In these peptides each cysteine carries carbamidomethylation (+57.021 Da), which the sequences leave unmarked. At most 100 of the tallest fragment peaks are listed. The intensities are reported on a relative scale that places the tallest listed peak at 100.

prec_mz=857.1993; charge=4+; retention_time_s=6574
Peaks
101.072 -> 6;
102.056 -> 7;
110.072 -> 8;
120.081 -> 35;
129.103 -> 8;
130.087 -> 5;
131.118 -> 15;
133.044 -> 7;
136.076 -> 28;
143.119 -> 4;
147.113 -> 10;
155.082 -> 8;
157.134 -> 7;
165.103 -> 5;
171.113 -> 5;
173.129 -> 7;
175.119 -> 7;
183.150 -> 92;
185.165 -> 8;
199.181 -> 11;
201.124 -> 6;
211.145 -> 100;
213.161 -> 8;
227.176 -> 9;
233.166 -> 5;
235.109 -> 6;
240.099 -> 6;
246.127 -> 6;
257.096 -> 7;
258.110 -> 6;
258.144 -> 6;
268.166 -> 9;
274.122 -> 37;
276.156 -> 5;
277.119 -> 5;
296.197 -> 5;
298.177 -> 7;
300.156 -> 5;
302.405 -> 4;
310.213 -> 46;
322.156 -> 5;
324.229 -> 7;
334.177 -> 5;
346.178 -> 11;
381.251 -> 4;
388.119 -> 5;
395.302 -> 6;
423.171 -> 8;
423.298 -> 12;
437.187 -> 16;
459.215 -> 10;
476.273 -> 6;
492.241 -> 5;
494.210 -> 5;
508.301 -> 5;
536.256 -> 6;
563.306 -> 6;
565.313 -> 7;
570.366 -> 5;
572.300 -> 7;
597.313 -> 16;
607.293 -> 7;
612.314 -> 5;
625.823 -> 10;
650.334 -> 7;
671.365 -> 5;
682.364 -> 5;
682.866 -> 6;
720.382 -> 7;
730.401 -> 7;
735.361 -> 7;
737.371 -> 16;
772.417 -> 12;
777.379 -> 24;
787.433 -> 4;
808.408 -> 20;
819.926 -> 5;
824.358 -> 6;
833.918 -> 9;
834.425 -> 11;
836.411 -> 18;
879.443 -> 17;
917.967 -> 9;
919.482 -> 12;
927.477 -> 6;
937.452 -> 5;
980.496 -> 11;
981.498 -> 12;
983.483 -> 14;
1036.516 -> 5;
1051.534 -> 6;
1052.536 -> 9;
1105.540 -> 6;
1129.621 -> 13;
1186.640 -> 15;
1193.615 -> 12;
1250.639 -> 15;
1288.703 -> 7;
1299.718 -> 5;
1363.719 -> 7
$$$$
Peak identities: 102.056 -> immonium E, 110.072 -> immonium H, 120.081 -> immonium F, 133.044 -> immonium C(cam), 136.076 -> immonium Y, 143.119 -> int. LG-CO, 155.082 -> int. GP, 171.113 -> int. LG, 175.119 -> y1, 183.150 -> a2, 185.165 -> int. LV-CO, 199.181 -> int. IL-CO, 211.145 -> b2, 213.161 -> int. LV, 227.176 -> int. IL, 268.166 -> int. LGP, 298.177 -> int. SPI, 310.213 -> b3, 322.156 -> y2, 324.229 -> int. PIL, 381.251 -> int. PILG, 395.302 -> a4, 423.298 -> b4, 459.215 -> y3, 492.241 -> y7^2+, 508.301 -> y4-CH4SO, 565.313 -> y9-CH4SO^2+, 570.366 -> b5, 572.300 -> y4, 597.313 -> y9^2+, 625.823 -> y10^2+, 671.365 -> y5-CH4SO, 682.364 -> y11^2+, 682.866 -> y11^2+ isotope, 730.401 -> b6, 735.361 -> y5, 772.417 -> y6-CH4SO, 777.379 -> b13^2+, 787.433 -> y13^2+, 833.918 -> b14^2+, 834.425 -> b14^2+ isotope, 836.411 -> y6, 917.967 -> b16-H2O^2+, 919.482 -> y7-CH4SO, 983.483 -> y7, 1129.621 -> y9-CH4SO, 1186.640 -> y10-CH4SO, 1193.615 -> y9, 1250.639 -> y10, 1299.718 -> y11-CH4SO, 1363.719 -> y11
Rank 1: PLVLFCPPEHYEALVSPILGPLFTYLHM[+15.9949]R
Match confidence: 0.98
Formula: C163H245N37O40S2 | Calculated mass: 3424.7716 Da | Error: -1.0 ppm | Share of listed intensity explained: 64% | Backbone bonds with an ion: 18 of 28 | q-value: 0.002 | Organism: Homo sapiens | Measured neutral mass: 3424.768 Da

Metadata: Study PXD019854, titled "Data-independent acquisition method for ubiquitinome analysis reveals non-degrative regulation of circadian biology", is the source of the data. The analysed material came from Homo sapiens. The sample: strain: U2OS; material: cells; treatment: MG132 (proteasome inhibitor); dose: 10 µM; time: 4 h; medium: DMEM with 10% fetal bovine serum; extract: diGly (K-ε-GG) antibody enrichment; fraction: pool P1. Proteolysis was carried out with trypsin. The fragmentation method was HCD, and the measurements were made on Q Exactive.